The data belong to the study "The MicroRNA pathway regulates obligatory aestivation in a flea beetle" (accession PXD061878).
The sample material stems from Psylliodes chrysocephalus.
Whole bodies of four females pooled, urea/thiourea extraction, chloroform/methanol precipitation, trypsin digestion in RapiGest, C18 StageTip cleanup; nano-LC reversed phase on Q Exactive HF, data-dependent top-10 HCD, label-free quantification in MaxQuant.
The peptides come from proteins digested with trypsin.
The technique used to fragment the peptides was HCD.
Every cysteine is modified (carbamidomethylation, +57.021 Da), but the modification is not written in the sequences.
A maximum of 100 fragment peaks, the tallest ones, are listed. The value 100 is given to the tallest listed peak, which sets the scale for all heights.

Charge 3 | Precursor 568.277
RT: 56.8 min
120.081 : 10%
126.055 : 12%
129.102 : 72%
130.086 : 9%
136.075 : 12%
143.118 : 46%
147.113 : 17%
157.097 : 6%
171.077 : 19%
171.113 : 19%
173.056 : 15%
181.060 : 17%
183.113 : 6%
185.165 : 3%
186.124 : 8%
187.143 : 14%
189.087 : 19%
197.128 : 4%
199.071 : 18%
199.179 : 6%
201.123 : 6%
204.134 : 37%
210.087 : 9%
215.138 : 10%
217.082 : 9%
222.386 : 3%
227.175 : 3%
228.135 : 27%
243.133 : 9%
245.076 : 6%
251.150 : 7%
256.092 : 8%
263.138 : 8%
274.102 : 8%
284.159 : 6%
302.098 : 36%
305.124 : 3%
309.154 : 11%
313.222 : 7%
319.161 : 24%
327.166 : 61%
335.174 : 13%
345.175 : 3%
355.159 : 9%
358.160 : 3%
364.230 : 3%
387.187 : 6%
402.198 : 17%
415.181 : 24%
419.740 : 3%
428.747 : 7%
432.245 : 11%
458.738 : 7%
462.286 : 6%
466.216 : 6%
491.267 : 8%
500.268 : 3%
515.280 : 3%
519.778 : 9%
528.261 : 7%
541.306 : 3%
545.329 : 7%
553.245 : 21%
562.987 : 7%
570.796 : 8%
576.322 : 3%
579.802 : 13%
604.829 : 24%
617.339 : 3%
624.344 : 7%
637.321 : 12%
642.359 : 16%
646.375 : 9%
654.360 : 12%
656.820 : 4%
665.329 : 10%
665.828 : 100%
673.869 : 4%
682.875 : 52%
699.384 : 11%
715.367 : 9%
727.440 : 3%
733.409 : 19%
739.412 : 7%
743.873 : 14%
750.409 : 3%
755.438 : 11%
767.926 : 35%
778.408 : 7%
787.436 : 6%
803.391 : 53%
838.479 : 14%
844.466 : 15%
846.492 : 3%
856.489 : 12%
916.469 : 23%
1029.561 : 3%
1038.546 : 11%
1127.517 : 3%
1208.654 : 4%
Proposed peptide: ESGVGDELIHLSMMGK [high, 99%]
Modified residues: none
Formula: C71H119N19O25S2
Monoisotopic mass: 1701.8066 Da
Explained intensity: 43%
Taxon: Psylliodes chrysocephalus
Neutral mass: 1701.809 Da
Order taken from the database: E1-S2, H10-L11
Interpreted peaks:
665.828: y12^2
129.102: y1-H2O
803.391: y7
204.134: y2
302.098: int. GDE
415.181: int. GDEL
916.469: y8
553.245: y5
189.087: a2
199.071: b2-H2O
402.198: y7^2
147.113: y1
743.873: y14^2
579.802: y10^2
335.174: y3
637.321: y11^2
355.159: b4-H2O
715.367: y13^2
130.086: y1-NH3
217.082: b2
256.092: b3-H2O
186.124: y2-H2O
570.796: y10-H2O^2
274.102: b3
458.738: y8^2
466.216: y4
656.820: y12-H2O^2
1029.561: y9
515.280: y9^2
358.160: int. DEL